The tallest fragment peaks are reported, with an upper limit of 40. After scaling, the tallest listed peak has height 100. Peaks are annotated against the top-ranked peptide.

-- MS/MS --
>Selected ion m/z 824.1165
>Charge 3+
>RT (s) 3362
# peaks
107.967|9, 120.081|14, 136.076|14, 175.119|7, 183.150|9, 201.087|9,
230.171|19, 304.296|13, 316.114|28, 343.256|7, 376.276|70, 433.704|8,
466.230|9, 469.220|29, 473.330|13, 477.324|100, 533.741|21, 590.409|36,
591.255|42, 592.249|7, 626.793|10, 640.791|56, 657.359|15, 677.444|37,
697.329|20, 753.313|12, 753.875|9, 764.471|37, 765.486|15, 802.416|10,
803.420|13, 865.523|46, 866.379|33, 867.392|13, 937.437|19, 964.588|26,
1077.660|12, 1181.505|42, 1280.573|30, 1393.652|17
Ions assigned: 376.276 -> y1; 477.324 -> y2; 590.409 -> y3; 677.444 -> y4; 764.471 -> y5; 865.523 -> y6; 964.588 -> y7; 1077.660 -> y8; 753.313 -> b4; 937.437 -> b6; 1181.505 -> b8; 1280.573 -> b9; 1393.652 -> b10; 201.087 -> int AE; 316.114 -> int AED; 230.171 -> intact tag
Peptide: (tmt)-EM(ox)SC(cam)IAEDVIIVTSSLTK(tmt) (confidence 0.99)
Mods: a TMT 6/10/11-plex tag on the N-terminus, oxidation on M2, carbamidomethylation on C4 and a TMT 6/10/11-plex tag on K18; Chemical formula: C100[13C]8H186N22[15N]2O36S2; Monoisotopic mass: 2469.3112 Da; Intensity explained: 58%; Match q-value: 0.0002; Protein match: Coatomer subunit gamma-1 (Copg1, Q4AEF8); Residues: 94-111; Residues the ladder does not order: E1-C4, I5-A6, E7-D8

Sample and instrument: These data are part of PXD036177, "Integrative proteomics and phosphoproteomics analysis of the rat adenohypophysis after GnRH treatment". Species: Rattus norvegicus. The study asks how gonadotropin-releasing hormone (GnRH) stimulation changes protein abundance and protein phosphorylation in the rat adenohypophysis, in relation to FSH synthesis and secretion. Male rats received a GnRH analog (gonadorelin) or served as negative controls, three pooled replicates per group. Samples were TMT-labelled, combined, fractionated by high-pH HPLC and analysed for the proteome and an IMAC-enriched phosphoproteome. Sample conditions: material: adenohypophysis; multiplexed conditions: negative control and GnRH (gonadorelin) treated. The protease used was trypsin. The measurements used Q Exactive HF as the mass spectrometer and HCD for fragmentation.